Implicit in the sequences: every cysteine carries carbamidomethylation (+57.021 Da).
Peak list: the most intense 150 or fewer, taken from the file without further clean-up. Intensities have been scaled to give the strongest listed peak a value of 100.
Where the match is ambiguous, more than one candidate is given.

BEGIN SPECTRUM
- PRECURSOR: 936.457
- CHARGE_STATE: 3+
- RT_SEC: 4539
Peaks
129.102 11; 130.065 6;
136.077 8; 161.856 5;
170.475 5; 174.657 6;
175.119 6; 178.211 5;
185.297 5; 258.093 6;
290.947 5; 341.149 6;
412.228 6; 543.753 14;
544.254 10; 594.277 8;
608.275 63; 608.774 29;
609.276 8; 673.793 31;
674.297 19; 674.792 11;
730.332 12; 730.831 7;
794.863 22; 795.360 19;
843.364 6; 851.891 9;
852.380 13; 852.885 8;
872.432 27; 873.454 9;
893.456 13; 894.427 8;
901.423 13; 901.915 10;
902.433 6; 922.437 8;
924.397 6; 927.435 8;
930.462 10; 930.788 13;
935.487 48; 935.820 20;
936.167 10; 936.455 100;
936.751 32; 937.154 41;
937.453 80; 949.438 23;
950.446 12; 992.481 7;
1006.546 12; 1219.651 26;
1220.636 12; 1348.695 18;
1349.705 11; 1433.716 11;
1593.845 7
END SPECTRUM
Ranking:
* TREGNDLYHEMIEGGVISLKDDTSK (prob. 0.90)
Mods: none
Bonds covered: 9 of 24
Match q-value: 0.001
Observed mass: 2806.349 Da
What each peak is: 129.102: y1-H2O | 136.077: Y immonium | 543.753: b9++ | 544.254: b9++ iso1 | 608.275: b10++ | 608.774: b10++ iso1 | 609.276: b10++ iso2 | 673.793: b11++ | 674.297: b11++ iso1 | 730.332: b12++ | 730.831: b12++ iso1 | 794.863: b13++ | 795.360: b13++ iso1 | 843.364: b15-NH3++ | 851.891: b15++ | 893.456: y8 | 901.423: b16++ | 930.462: prec-H2O+++ | 930.788: prec-H2O+++ iso1 | 936.455: prec+++ | 949.438: b8 | 950.446: b8 iso1 | 992.481: b18-H2O++ | 1006.546: y9 | 1219.651: y12 | 1348.695: y13 | 1349.705: y13 iso1

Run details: enzyme=trypsin. Mass spectrometer used: Q Exactive HF.